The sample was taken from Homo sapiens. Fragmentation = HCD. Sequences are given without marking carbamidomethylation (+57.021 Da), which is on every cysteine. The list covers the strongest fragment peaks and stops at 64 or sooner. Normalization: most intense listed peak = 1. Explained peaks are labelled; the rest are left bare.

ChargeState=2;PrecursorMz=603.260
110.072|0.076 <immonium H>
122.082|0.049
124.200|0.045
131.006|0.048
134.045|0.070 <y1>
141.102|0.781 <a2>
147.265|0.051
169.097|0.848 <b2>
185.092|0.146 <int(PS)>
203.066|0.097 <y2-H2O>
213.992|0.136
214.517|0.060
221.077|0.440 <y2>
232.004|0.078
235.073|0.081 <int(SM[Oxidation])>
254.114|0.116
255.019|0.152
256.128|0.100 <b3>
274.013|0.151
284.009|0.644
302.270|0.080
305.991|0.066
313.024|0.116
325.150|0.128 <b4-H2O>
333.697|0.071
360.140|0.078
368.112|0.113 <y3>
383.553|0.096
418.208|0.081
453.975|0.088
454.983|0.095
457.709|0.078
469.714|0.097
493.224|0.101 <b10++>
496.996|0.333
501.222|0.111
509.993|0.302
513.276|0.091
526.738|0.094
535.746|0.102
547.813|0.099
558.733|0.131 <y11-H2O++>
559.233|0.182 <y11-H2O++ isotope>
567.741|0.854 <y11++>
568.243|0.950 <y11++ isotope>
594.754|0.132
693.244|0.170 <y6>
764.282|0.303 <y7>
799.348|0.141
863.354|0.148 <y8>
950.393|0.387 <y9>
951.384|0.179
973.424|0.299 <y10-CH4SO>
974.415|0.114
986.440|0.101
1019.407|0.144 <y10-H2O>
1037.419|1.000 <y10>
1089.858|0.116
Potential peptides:
  APSSVAHTSM[Oxidation]SD [99%]
Modified residues: oxidation on M10
Calculated monoisotopic mass: 1204.5030 Da
Matched intensity: 63%
Backbone bonds with an ion: 9 of 11
Protein match: U5 small nuclear ribonucleoprotein TSSC4 (TSSC4, Q9Y5U2)
Residues: 107-118
Organism: Homo sapiens
Measured neutral mass: 1204.505 Da
Stretches of unproven order: H7-S9